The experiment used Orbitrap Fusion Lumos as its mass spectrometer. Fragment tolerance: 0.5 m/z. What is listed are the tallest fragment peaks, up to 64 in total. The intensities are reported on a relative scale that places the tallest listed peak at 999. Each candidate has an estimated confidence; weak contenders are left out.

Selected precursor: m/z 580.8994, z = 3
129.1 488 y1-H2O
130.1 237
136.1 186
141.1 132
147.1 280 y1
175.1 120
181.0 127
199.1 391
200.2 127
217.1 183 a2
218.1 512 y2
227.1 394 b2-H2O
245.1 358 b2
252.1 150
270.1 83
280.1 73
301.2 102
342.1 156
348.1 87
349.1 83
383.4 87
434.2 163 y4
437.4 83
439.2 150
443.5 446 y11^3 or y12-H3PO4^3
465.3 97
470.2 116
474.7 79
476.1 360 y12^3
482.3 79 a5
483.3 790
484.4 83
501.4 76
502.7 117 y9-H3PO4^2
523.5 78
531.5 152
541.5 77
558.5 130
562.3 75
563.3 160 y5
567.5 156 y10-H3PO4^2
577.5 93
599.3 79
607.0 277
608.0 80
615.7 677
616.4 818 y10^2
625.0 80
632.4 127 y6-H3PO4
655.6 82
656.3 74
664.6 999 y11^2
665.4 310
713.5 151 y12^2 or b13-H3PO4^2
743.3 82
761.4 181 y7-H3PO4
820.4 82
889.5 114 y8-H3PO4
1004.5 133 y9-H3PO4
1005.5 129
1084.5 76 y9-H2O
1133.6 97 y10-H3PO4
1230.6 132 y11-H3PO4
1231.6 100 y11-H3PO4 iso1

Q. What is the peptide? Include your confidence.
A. EDAPPEDKES[Phospho]ESEAK
Confidence: almost certain, 98%
Alternative assignments: -

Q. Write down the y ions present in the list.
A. y1, y2, y4, y5, y10, y11 and y12.

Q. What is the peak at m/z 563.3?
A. m/z: 563.3 | Ion: y5 | Description: the last 5 residues (ESEAK), charge 1+

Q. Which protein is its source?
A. Phosphatidate cytidylyltransferase 2 (Cds2, Q99L43), residues 11 to 25.